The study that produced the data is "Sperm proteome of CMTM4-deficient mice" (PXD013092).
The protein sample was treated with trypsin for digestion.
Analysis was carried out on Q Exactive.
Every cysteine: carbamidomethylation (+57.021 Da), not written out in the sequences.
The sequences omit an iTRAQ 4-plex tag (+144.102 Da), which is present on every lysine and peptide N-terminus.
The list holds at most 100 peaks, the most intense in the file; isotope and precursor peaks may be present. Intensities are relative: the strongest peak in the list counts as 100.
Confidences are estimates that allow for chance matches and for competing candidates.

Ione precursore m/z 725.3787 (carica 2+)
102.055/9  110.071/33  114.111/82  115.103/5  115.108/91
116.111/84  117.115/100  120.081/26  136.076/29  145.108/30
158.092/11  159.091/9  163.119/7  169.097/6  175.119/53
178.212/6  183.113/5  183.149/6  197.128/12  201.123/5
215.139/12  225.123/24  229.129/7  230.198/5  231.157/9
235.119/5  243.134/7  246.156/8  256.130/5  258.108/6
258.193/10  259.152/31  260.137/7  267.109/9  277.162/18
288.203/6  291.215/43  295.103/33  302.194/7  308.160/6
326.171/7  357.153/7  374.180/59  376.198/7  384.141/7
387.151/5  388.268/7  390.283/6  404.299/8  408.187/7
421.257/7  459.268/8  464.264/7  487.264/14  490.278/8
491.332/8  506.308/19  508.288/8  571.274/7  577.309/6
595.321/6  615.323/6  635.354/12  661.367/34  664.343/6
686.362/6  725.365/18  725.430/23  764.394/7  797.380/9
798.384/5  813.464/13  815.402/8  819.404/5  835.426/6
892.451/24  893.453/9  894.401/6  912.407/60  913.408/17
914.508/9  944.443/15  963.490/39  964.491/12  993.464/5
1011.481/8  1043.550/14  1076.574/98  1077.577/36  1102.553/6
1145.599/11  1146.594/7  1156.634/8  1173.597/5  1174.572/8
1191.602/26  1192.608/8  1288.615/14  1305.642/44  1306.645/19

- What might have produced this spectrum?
  NN(+0.98)LAGAEELFAR
Confidence: 99%

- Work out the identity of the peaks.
  117.115 [reporter ion]; 1076.574 [y10]; 115.108 [reporter ion]; 116.111 [reporter ion]; 114.111 [reporter ion]; 374.180 [b2]; 175.119 [y1]; 963.490 [y9]; 1077.577 [y10 isotope]; 259.152 [b1]; 145.108 [whole tag]; 1191.602 [y11]; 120.081 [immonium F]; 225.123 [internal EL-H2O]; 892.451 [y8]; 506.308 [y4]; 944.443 [b8]; 487.264 [b3]; 964.491 [y9 isotope]; 215.139 [internal EL-CO]; 635.354 [y5]; 158.092 [y1-NH3]; 231.157 [a1]; 102.055 [immonium E]; 893.453 [y8 isotope]; 1192.608 [y11 isotope]; 246.156 [y2]; 1174.572 [y11-NH3]; 815.402 [b7]; 459.268 [a3]; 764.394 [y6]; 243.134 [internal EL]; 376.198 [y3-NH3]; 357.153 [b2-NH3]; 229.129 [y2-NH3]; 258.108 [internal GAE]; 686.362 [b6]; 615.323 [b5]; 835.426 [y7]; 1173.597 [y11-H2O]; 387.151 [internal GAEE]; 115.103 [reporter ion]